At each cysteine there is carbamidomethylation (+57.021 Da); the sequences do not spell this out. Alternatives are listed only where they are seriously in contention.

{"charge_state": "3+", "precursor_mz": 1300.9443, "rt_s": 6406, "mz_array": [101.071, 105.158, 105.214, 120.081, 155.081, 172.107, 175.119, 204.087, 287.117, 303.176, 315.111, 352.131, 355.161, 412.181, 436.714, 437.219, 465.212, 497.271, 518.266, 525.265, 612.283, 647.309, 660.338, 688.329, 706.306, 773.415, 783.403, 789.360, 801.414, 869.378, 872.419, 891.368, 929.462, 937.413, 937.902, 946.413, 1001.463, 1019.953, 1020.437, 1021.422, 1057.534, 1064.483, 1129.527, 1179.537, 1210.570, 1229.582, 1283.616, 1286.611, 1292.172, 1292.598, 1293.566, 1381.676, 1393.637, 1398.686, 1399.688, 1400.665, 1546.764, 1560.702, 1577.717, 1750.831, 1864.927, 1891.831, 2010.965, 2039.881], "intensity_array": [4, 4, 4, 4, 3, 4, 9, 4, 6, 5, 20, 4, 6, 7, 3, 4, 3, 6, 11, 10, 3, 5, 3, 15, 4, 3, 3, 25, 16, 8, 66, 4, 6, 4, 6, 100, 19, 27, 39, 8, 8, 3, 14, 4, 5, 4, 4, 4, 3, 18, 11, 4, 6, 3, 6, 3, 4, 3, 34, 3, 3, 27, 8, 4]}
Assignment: GPQEIYIQQGNGIFGM[+15.9949]IFPGCPSTYQEPQESQQR
Confidence: very high, 99%
Alternative assignments: none
PTMs: oxidation on M16
Calculated monoisotopic mass: 3899.7883 Da
Share of listed intensity explained: 78%
Bond coverage: 21 of 33
What each peak is: 946.413 [y16^2+]; 872.419 [y7]; 1577.717 [y13]; 1019.953 [y17^2+]; 1891.831 [y16]; 789.360 [y13^2+]; 315.111 [internal PGC]; 1001.463 [y8]; 1292.598 [y10]; 801.414 [b7]; 688.329 [b6]; 1129.527 [y9]; 518.266 [y4]; 525.265 [b5]; 175.119 [y1]; 1057.534 [b9]; 869.378 [y14^2+]; 412.181 [b4]; 355.161 [internal PQE]; 937.902 [y16-17^2+]; 1393.637 [y11]; 497.271 [a5]; 929.462 [b8]; 1210.570 [b11-18]; 647.309 [y5]; 303.176 [y2]; 937.413 [y16-18^2+]; 706.306 [internal PSTYQE]; 120.081 [immonium F]; 352.131 [internal FGM[+15.9949]]; 1381.676 [b13-17]; 101.071 [immonium Q]; 1398.686 [b13]; 773.415 [a7]; 783.403 [b7-18]; 1560.702 [y13-17]; 465.212 [internal IFGM[+15.9949]]; 436.714 [y7^2+]; 660.338 [a6]; 155.081 [b2]

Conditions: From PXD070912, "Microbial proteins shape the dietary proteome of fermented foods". Metaproteomic survey of 17 fermented foods, each analysed in triplicate, to measure how much microbial protein contributes to the food proteome. This subset holds three tempeh runs. Bead-beating lysis in 5% SDS, S-Trap digestion with trypsin, 1 µg peptides on 75 cm PepMap C18 nanoLC, 140 min gradient, Orbitrap Exploris 480 DDA top-15. Sample details: material: tempeh; extract: SDS lysate, S-Trap tryptic peptides. Peptides were generated by digestion with trypsin. Fragment spectra were generated by HCD and measured on Orbitrap Exploris 480.